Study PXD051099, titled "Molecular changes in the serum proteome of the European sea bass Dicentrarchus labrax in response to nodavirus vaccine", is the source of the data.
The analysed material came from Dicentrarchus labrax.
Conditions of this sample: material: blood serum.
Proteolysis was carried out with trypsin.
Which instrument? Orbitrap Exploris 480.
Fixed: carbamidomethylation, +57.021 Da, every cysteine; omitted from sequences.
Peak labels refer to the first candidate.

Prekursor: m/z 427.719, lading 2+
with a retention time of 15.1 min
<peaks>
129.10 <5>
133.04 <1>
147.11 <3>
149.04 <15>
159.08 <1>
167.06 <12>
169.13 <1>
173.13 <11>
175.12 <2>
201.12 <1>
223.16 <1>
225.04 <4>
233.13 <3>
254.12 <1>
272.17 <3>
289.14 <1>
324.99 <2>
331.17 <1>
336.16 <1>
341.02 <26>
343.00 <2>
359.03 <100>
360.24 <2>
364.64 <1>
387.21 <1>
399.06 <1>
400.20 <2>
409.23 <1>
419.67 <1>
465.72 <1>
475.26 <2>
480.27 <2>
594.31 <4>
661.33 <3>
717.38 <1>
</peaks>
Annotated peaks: y5 = 594.31; y2 = 272.17; a2 = 233.13; y1 = 175.12; y4 = 480.27; y3 = 409.23
Best match: M(ox)LNAHPR
Conf.: strong
Mods: oxidation on M1 | Formula: C35H59N13O10S | Monoisotopic mass: 853.4229 Da | Intensity explained: 7% | Protein match: Inter-alpha-trypsin inhibitor heavy chain 3b, tandem duplicate 1 (LOC127372346, A0A8P4KPX1) | Protein positions: 356-362